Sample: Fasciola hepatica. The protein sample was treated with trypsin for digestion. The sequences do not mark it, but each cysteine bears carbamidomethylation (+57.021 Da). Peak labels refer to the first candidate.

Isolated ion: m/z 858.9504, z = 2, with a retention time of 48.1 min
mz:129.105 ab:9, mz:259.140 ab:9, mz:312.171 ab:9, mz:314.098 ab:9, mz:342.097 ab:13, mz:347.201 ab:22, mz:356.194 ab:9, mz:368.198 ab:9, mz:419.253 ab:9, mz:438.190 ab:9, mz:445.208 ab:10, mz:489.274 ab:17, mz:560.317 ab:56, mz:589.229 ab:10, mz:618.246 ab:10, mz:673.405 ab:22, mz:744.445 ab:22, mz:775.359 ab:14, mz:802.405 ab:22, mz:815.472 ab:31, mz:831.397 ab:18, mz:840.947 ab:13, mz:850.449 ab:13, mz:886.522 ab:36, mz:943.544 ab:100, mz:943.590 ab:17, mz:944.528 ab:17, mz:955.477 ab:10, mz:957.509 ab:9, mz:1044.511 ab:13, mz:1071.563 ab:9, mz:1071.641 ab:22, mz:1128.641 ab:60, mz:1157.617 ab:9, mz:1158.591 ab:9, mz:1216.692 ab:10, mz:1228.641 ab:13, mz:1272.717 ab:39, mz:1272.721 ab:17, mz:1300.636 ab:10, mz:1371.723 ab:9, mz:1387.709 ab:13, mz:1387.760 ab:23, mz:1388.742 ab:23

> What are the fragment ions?
347.20 -> y3 +ATR; 489.27 -> y5 +AA; 560.32 -> y6 +A; 673.41 -> y7 +I; 744.45 -> y8 +A; 815.47 -> y9 +A; 886.52 -> y10 +A; 943.54 -> y11 +G; 1071.64 -> y12 +K; 1128.64 -> y13 +G; 1272.72 -> y15 +GS; 1387.71 -> y16 +D; 802.41 -> y18++ +SE; 831.40 -> b9; 1044.51 -> b12 +AAA; 1228.64 -> b14 +IA; 259.14 -> y2-NH3; 850.45 -> precursor-NH3++

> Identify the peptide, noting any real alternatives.
LSEDGSGKGAAAIAAAATR 0.99

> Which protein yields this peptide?
Phosphotransferase (D915_000577, A0A4E0RNQ8), residues 489 to 507.